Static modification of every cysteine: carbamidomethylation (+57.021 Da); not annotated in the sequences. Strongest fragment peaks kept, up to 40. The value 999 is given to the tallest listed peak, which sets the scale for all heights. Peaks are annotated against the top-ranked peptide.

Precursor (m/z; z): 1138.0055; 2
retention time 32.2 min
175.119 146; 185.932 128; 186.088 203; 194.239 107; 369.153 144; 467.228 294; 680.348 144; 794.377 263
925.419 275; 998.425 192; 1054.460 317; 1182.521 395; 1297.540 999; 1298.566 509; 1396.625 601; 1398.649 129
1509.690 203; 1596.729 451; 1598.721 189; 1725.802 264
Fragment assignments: 175.119 (y1+), 186.088 (b2+), 369.153 (b4-H2O+), 467.228 (y3+), 680.348 (y5+), 794.377 (y6+), 925.419 (y7+), 1054.460 (y8+), 1182.521 (y9+), 1297.540 (y10+), 1396.625 (y11+), 1509.690 (y12+), 1596.729 (y13+), 1725.802 (y14+)
Interpretation: NASNYESLVDQEMNNVYER, probability 99%
Modified residues: none
Elemental formula: C94H143N27O37S
Explained intensity: 79%
Cleavages seen: 13 of 18
Precursor neutral mass: 2273.996 Da

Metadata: Conditions of this sample: organism: Plasmodium falciparum; strain: NF54; extract: streptavidin pull-down of biotinylated proteins; method: nanoLC-MS/MS Orbitrap Exploris 480 DDA positive mode. The peptides come from proteins digested with trypsin. Acquired with HCD fragmentation.